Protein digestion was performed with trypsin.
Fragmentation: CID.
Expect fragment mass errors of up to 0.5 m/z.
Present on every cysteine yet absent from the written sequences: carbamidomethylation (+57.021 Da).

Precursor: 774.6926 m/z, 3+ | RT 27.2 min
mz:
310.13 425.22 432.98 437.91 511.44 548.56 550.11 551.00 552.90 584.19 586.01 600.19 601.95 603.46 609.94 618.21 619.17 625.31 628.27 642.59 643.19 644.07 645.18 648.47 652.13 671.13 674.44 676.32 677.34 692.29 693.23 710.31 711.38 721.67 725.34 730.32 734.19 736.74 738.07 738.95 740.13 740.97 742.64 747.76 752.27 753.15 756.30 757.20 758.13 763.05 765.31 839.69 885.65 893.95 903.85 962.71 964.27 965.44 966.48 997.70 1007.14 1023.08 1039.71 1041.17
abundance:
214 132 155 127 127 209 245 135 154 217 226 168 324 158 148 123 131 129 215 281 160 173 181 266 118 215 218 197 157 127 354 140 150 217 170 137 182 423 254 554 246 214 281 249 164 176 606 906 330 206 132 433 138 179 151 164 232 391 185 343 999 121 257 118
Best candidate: YSEHQPIGTAAQGGGADEKDYK
Conf.: 99%
Molecular formula: C99H148N28O37
Calculated mass: 2321.0560 Da
Intensity explained: 19%
Backbone bonds with an ion: 6 of 21
Order not shown by the fragments: Y1-Q5, P6-A11, Q12-G13, G14-E18, Y21-K22
Marked peaks: y(2) = 310.13; y(3) = 425.22; y(11)(2+) = 584.19; b(5)-17 = 628.27; b(5) = 645.18; b(13)(2+) = 671.13; b(6)-17 or y(15)-18(2+) = 725.34; y(17)(2+) = 839.69; b(18)(2+) = 885.65; b(20)(2+) = 1007.14